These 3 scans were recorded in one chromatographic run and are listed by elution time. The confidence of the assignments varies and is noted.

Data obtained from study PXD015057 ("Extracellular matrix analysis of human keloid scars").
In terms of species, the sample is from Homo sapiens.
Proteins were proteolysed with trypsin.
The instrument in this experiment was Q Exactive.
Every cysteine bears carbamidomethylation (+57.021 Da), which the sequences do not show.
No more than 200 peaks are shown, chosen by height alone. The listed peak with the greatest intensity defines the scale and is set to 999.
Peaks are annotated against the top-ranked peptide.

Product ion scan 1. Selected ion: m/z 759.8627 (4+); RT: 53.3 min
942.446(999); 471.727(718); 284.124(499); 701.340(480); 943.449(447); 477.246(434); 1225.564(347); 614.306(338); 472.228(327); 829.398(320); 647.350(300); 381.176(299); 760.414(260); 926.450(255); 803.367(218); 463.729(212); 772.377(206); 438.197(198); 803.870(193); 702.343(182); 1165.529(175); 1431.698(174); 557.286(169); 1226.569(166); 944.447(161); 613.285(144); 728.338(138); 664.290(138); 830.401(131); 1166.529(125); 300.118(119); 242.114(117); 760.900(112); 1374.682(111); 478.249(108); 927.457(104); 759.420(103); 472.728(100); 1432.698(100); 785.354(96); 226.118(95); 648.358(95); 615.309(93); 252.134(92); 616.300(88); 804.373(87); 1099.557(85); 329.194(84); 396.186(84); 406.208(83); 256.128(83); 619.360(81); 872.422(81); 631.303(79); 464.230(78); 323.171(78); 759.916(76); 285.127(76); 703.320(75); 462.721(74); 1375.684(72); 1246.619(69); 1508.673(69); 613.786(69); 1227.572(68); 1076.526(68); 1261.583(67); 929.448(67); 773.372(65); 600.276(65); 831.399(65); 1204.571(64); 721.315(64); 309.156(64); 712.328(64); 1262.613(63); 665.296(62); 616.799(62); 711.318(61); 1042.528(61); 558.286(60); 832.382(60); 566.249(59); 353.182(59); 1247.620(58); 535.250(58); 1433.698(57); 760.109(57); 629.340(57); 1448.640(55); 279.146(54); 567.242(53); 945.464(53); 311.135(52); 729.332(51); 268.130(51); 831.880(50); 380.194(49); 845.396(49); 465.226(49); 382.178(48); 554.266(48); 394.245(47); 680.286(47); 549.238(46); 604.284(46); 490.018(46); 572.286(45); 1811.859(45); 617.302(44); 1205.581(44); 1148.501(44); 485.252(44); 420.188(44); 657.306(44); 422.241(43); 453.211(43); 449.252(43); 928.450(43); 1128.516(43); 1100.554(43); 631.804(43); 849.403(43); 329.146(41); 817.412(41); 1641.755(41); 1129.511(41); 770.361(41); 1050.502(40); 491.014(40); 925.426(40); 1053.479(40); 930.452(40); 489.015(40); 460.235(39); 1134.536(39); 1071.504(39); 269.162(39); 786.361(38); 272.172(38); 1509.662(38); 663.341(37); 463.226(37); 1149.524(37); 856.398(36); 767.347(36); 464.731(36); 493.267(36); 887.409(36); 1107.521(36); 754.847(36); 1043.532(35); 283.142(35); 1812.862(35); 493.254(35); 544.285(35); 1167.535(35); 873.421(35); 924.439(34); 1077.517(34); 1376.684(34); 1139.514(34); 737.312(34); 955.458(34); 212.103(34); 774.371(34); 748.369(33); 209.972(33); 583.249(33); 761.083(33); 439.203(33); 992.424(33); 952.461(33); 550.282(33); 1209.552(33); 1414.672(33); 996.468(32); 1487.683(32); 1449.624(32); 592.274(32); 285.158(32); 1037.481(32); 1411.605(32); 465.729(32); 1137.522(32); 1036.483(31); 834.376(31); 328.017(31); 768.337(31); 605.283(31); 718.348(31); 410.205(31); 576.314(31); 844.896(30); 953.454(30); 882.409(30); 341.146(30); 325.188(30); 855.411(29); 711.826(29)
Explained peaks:
272.172  y2 +PR
329.194  y3 +G
460.235  y4 +M
557.286  y5 +P
279.146  y5++
614.306  y6 +G
701.340  y7 +S
772.377  y8 +A
829.398  y9 +G
942.446  y10 +P[Oxidation]
471.727  y10++
1128.516  y12 +GE
1225.564  y13 +P
613.285  y13++
1508.673  y16 +PGE
754.847  y16++
803.367  y17++ +P
831.880  y18++ +G
325.188  b4
422.241  b5 +P
576.314  b7 +PG
647.350  b8 +A
817.412  b10 +P[Oxidation]G
1042.528  b12 +PQ
1099.557  b13 +G
1246.619  b14 +F
1374.682  b15 +Q
1431.698  b16 +G
1811.859  b20
924.439  y10-H2O
925.426  y10-NH3
462.721  y10-H2O++
1053.479  y11-H2O
604.284  y13-H2O++
629.340  b8-H2O
1414.672  b16-NH3
394.245  a5
619.360  a8
226.118  int. PQ
242.114  int. GAP[Oxidation]
252.134  int. PGP
268.130  int. P[Oxidation]GP
283.142  int. GPQ
284.124  int. PGE
300.118  int. GEP[Oxidation]
309.156  int. GPPG
323.171  int. PPGA
329.146  int. P[Oxidation]GAS
341.146  int. GEPG
380.194  int. QGPP
381.176  int. PPGE
396.186  int. P[Oxidation]GPQ
406.208  int. PGPPG
438.197  int. PGEPG
453.211  int. P[Oxidation]GPQG
477.246  int. PGPPGA
535.250  int. PPGEPG
567.242  int. PGEPGE
600.276  int. P[Oxidation]GPQGF
285.127  int. PGE isotope
382.178  int. PPGE isotope
439.203  int. PGEPG isotope
463.226  y10-H2O++ isotope
472.228  y10++ isotope
472.728  y10++ 2nd isotope
478.249  int. PGPPGA isotope
558.286  y5 isotope
613.786  y13++ isotope
615.309  y6 isotope
648.358  b8 isotope
702.343  y7 isotope
803.870  y17++ isotope
804.373  y17++ 2nd isotope
830.401  y9 isotope
831.399  y9 2nd isotope
832.382  y18++ isotope
943.449  y10 isotope
944.447  y10 2nd isotope
1043.532  b12 isotope
1100.554  b13 isotope
1129.511  y12 isotope
1226.569  y13 isotope
1227.572  y13 2nd isotope
1247.620  b14 isotope
1375.684  b15 isotope
1376.684  b15 2nd isotope
1432.698  b16 isotope
1433.698  b16 2nd isotope
1812.862  b20 isotope
Match: GLPGPPGAP[Oxidation]GPQGFQGPPGEPGEP[Oxidation]GASGPMGPR
ID confidence: 0.70
Measured neutral mass: 3035.422 Da

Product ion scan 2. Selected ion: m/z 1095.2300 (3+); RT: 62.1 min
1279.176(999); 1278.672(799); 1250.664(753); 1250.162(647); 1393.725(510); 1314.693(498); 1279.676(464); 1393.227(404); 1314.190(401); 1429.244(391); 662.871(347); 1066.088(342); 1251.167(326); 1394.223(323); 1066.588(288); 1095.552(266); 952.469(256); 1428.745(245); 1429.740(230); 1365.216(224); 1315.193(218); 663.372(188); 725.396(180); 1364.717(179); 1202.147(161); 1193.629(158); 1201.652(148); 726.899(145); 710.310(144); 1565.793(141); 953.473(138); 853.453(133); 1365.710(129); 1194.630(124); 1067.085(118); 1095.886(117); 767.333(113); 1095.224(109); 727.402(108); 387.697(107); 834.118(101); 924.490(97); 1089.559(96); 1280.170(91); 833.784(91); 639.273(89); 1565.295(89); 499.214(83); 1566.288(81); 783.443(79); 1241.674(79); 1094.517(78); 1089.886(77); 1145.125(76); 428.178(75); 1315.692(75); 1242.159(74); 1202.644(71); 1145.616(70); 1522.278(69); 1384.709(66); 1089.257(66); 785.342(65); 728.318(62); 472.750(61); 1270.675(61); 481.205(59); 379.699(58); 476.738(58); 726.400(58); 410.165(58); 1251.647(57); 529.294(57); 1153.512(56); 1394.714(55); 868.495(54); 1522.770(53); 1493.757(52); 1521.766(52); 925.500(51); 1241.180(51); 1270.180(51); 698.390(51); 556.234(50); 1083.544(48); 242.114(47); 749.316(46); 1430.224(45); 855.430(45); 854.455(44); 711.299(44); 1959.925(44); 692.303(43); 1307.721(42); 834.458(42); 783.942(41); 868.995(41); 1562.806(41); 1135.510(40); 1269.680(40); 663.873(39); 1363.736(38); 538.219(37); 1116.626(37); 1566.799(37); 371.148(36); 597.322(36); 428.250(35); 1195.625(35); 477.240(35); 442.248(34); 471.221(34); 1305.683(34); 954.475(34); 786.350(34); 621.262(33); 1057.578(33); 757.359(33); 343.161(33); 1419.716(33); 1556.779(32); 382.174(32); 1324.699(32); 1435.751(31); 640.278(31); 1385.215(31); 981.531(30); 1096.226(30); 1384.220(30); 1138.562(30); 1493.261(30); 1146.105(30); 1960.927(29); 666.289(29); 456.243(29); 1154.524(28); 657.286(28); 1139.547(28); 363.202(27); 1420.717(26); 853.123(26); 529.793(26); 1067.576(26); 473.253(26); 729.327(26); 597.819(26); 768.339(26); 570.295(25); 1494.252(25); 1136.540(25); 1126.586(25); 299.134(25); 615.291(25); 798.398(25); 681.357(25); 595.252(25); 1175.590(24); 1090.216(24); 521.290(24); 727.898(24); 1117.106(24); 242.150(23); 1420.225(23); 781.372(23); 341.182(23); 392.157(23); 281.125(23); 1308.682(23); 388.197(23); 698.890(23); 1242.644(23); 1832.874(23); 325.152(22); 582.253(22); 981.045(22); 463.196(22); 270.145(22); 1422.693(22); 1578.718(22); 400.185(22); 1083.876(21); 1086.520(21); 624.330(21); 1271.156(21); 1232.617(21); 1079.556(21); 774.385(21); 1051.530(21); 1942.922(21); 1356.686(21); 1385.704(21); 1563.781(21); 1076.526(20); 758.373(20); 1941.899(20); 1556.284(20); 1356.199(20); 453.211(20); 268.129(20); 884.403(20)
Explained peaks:
774.385  y7
387.697  y7++
472.750  y9++ +GL
1057.578  y10 +L
529.294  y10++
662.871  y13++ +PGI
698.390  y14++ +A
726.899  y15++ +G
783.443  y16++ +L
868.495  y18++ +GL
981.045  y20++ +PQ
1066.088  y22++ +P[Oxidation]G
1116.626  y23++ +T
1145.125  y24++ +G
1201.652  y25++ +P[Oxidation]
1250.162  y26++ +P
1278.672  y27++ +G
1314.190  y28++ +A
1364.717  y29++ +T
1393.227  y30++ +G
1428.745  y31++ +A
1493.261  y32++ +E
1521.766  y33++ +G
1565.295  y34++ +S
242.114  b3 +GPS
299.134  b4 +G
428.178  b5 +E
499.214  b6 +A
556.234  b7 +G
657.286  b8 +T
728.318  b9 +A
785.342  b10 +G
1153.512  b14
1959.925  b23
757.359  y7-NH3
1307.721  y13-NH3
1435.751  y15-NH3
1241.180  y26-H2O++
1269.680  y27-H2O++
1305.683  y28-NH3++
1356.199  y29-NH3++
1384.220  y30-H2O++
1384.709  y30-NH3++
1556.284  y34-H2O++
281.125  b4-H2O
410.165  b5-H2O
481.205  b6-H2O
538.219  b7-H2O
639.273  b8-H2O
710.310  b9-H2O
767.333  b10-H2O
1135.510  b14-H2O
1941.899  b23-H2O
400.185  a5
471.221  a6
1089.559  precursor-NH3+++
1095.224  precursor+++
242.150  int. LGA
268.129  int. GPP[Oxidation]
325.152  int. GPP[Oxidation]G
341.182  int. GLP[Oxidation]G
453.211  int. P[Oxidation]GPQG
388.197  y7++ isotope
473.253  y9++ isotope
529.793  y10++ isotope
640.278  b8-H2O isotope
663.372  y13++ isotope
663.873  y13++ 2nd isotope
698.890  y14++ isotope
727.402  y15++ isotope
727.898  y15++ 2nd isotope
729.327  b9 isotope
768.339  b10-H2O isotope
783.942  y16++ isotope
786.350  b10 isotope
868.995  y18++ isotope
1066.588  y22++ isotope
1067.085  y22++ 2nd isotope
1089.886  precursor-NH3+++ isotope
1090.216  precursor-NH3+++ 2nd isotope
1095.552  precursor+++ isotope
1095.886  precursor+++ 2nd isotope
1096.226  precursor+++ 3rd isotope
1154.524  b14 isotope
1202.147  y25++ isotope
1202.644  y25++ 2nd isotope
1241.674  y26-H2O++ isotope
1250.664  y26++ isotope
1251.167  y26++ 2nd isotope
1270.180  y27-H2O++ isotope
1270.675  y27-H2O++ 2nd isotope
1279.176  y27++ isotope
1279.676  y27++ 2nd isotope
1280.170  y27++ 3rd isotope
1314.693  y28++ isotope
1315.193  y28++ 2nd isotope
1315.692  y28++ 3rd isotope
1365.216  y29++ isotope
1365.710  y29++ 2nd isotope
1385.215  y30-NH3++ isotope
1393.725  y30++ isotope
1394.223  y30++ 2nd isotope
1394.714  y30++ 3rd isotope
1429.244  y31++ isotope
1429.740  y31++ 2nd isotope
1493.757  y32++ isotope
1494.252  y32++ 2nd isotope
1522.278  y33++ isotope
1522.770  y33++ 2nd isotope
1556.779  y34-H2O++ isotope
1565.793  y34++ isotope
1566.288  y34++ 2nd isotope
1566.799  y34++ 3rd isotope
1960.927  b23 isotope
Match: GPSGEAGTAGPP[Oxidation]GTP[Oxidation]GPQGLLGAPGILGLP[Oxidation]GSRGER
ID confidence: 0.65
Alternative assignments: GPSGEAGTAGPP[Oxidation]GTPGP[Oxidation]QGLLGAPGILGLP[Oxidation]GSRGER (0.05)
Measured neutral mass: 3282.668 Da

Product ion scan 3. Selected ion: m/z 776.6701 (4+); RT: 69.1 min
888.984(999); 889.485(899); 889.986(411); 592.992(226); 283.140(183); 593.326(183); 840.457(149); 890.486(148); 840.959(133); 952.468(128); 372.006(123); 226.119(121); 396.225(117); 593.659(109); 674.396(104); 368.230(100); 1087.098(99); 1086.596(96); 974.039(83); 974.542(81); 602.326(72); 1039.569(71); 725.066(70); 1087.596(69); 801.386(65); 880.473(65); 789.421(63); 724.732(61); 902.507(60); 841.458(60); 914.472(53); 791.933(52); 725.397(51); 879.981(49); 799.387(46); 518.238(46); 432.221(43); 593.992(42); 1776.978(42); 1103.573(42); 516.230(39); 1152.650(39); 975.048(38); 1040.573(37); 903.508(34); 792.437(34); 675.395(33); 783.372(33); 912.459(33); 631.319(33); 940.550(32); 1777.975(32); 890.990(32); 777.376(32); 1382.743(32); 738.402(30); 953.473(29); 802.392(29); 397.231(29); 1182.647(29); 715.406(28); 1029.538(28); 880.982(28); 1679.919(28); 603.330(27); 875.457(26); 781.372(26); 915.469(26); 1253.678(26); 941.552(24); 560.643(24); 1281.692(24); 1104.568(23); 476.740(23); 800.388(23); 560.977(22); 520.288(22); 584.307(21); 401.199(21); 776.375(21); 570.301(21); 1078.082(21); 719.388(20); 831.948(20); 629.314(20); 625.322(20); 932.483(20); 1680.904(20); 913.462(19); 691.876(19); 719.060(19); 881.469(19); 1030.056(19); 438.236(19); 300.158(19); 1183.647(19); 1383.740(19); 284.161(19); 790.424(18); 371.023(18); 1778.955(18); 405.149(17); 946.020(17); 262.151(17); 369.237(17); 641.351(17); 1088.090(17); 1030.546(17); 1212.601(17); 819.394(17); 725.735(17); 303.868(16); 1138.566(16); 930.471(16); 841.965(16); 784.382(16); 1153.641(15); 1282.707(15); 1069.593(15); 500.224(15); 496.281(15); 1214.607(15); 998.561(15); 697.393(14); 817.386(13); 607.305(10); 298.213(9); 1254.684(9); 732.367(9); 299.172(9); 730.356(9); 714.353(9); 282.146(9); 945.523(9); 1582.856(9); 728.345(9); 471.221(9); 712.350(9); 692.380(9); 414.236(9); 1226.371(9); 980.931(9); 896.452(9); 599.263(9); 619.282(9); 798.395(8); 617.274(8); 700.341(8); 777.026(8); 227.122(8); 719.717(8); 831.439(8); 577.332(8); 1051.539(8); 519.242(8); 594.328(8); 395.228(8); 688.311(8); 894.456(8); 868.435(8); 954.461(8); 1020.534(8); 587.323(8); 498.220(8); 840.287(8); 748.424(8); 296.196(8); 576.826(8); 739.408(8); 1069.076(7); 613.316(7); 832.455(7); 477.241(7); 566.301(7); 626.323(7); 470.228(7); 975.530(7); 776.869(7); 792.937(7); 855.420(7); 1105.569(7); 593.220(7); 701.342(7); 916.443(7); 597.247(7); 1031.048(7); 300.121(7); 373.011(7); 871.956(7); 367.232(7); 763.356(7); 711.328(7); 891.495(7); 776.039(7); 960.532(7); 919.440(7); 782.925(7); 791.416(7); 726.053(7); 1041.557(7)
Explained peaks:
262.151  y2 +SR
674.396  y6
789.421  y7 +D
902.507  y8 +L
1039.569  y9 +H
520.288  y9++
1152.650  y10 +L
576.826  y10++
1281.692  y11 +E
641.351  y11++
1382.743  y12 +T
691.876  y12++
748.424  y13++ +L
1582.856  y14 +S
791.933  y14++
1679.919  y15 +P
840.457  y15++
560.643  y15+++
1776.978  y16 +P
888.984  y16++
592.992  y16+++
945.523  y17++ +L
974.039  y18++ +G
1086.596  y20++ +PQ
724.732  y20+++
300.158  b3 +IAD
401.199  b4 +T
516.230  b5 +N[Deamidated]
629.314  b6 +I
730.356  b7 +T
817.386  b8 +S
930.471  b9 +I
1212.601  b12 +PQG
782.925  y14-H2O++
831.948  y15-NH3++
879.981  y16-H2O++
880.473  y16-NH3++
1078.082  y20-NH3++
282.146  b3-H2O
498.220  b5-H2O
712.350  b7-H2O
799.387  b8-H2O
912.459  b9-H2O
1138.566  b11-NH3
226.119  int. PQ
283.140  int. PQG
299.172  int. QGL
395.228  int. LPPS
396.225  int. IPQG
496.281  int. PPSLT
625.322  int. PPSLTE
227.122  int. PQ isotope
397.231  int. IPQG isotope
560.977  y15+++ isotope
577.332  y10++ isotope
593.326  y16+++ isotope
593.659  y16+++ 2nd isotope
593.992  y16+++ 3rd isotope
626.323  int. PPSLTE isotope
675.395  y6 isotope
692.380  y12++ isotope
725.066  y20+++ isotope
725.397  y20+++ 2nd isotope
725.735  y20+++ 3rd isotope
790.424  y7 isotope
792.437  y14++ isotope
792.937  y14++ 2nd isotope
800.388  b8-H2O isotope
801.386  b8-H2O 2nd isotope
802.392  b8-H2O 3rd isotope
832.455  y15-NH3++ isotope
840.959  y15++ isotope
841.458  y15++ 2nd isotope
841.965  y15++ 3rd isotope
880.982  y16-NH3++ isotope
889.485  y16++ isotope
889.986  y16++ 2nd isotope
890.486  y16++ 3rd isotope
903.508  y8 isotope
913.462  b9-H2O isotope
914.472  b9-H2O 2nd isotope
915.469  b9-H2O 3rd isotope
946.020  y17++ isotope
974.542  y18++ isotope
975.048  y18++ 2nd isotope
1040.573  y9 isotope
1087.098  y20++ isotope
1087.596  y20++ 2nd isotope
1088.090  y20++ 3rd isotope
1383.740  y12 isotope
1777.975  y16 isotope
Match: IADTN[Deamidated]ITSIPQGLPPSLTELHLDGNKISR isolated at M+2
ID confidence: 0.90
Measured neutral mass: 3102.651 Da (M+2 peak)